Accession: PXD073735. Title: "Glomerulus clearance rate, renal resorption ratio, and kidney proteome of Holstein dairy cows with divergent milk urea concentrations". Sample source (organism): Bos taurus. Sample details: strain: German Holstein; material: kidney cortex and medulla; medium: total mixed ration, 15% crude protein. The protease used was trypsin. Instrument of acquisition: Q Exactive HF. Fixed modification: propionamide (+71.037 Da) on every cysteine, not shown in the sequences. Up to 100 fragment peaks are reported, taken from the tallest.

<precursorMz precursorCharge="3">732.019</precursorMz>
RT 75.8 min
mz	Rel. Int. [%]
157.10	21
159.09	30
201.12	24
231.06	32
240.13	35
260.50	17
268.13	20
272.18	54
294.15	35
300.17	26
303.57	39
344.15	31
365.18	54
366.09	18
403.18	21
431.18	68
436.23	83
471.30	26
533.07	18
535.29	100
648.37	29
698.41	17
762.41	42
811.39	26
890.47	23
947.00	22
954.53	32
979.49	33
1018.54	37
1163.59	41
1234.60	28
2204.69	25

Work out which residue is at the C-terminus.
K, lysine.

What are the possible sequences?
N(+0.98)DLSPTTVMSEGAQNIVAAM(+15.99)K (98%)

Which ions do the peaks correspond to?
| m/z | ion |
|---|---|
| 201.12 | int LS |
| 231.06 | b_2 |
| 294.15 | y_2 |
| 344.15 | b_3 |
| 365.18 | y_3 |
| 403.18 | a_4 |
| 431.18 | b_4 |
| 436.23 | y_4 |
| 535.29 | y_5 |
| 648.37 | y_6 |
| 762.41 | y_7 |
| 811.39 | b_8-18 |
| 890.47 | y_8 |
| 954.53 | y_10-64 |
| 1018.54 | y_10 |
| 1234.60 | y_12 |

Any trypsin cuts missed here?
Missed sites: 0.

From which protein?
Flavin reductase (NADPH) (BLVRB, P52556), residues 79 to 99.

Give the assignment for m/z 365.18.
Ion y_3 is the peak at m/z 365.18: the last 3 residues (AMK), charge 1+.